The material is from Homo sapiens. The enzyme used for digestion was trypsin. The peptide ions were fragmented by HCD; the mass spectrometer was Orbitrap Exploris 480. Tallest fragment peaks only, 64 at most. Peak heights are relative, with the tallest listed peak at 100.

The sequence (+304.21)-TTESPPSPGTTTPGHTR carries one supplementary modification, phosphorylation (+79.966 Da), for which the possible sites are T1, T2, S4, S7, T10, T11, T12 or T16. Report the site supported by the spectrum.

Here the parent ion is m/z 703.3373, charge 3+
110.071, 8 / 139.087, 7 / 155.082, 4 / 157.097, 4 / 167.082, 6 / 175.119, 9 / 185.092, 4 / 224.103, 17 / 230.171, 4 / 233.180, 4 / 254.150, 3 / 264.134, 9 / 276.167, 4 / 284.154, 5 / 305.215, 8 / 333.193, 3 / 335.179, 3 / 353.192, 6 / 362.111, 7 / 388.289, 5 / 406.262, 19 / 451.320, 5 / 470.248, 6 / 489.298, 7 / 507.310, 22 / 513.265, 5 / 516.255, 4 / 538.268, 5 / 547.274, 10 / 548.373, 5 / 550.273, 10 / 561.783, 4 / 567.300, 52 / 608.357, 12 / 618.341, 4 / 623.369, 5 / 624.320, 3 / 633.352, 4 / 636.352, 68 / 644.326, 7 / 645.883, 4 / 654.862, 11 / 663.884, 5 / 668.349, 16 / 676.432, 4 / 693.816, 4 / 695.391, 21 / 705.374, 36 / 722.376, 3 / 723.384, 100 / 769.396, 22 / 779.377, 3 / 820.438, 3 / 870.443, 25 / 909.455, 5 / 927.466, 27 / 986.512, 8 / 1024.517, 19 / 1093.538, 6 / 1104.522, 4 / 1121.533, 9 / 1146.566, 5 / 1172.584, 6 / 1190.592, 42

b4 at 723.384 and b5 at 820.438 can be matched with the modification on S7, but not with it on S4. The ions y8 at 870.443, y9 at 927.466 and y10 at 1024.517 fit S7 and not T10. Looking at y7 at 769.396, y8 at 870.443 and y9 at 927.466, the match is with S7, not with T11. S7 carries the modification: (+304.21)-TTESPPS(+79.97)PGTTTPGHTR.

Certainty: confident, 99%
Labelled peaks:
m/z 723.384: b4
m/z 636.352: b3
m/z 567.300: y5
m/z 1190.592: y12-H3PO4
m/z 705.374: b4-H2O
m/z 927.466: y9
m/z 870.443: y8
m/z 769.396: y7
m/z 507.310: b2
m/z 695.391: a4
m/z 1024.517: y10
m/z 406.262: b1
m/z 668.349: y6
m/z 608.357: a3
m/z 550.273: y5-NH3
m/z 547.274: y11-H3PO4++
m/z 175.119: y1
m/z 986.512: b7-H3PO4
m/z 305.215: whole tag
m/z 110.071: imm. H
m/z 644.326: y13-H3PO4++
m/z 362.111: int(PPS(+79.97))
m/z 489.298: b2-H2O
m/z 1093.538: y11-H3PO4
m/z 470.248: y4
m/z 167.082: int(SP-H2O)
m/z 284.154: y5++
m/z 909.455: y9-H2O
m/z 155.082: int(PG)
m/z 276.167: y2
m/z 618.341: b3-H2O
m/z 157.097: int(SP-CO)
m/z 185.092: int(SP)
m/z 820.438: b5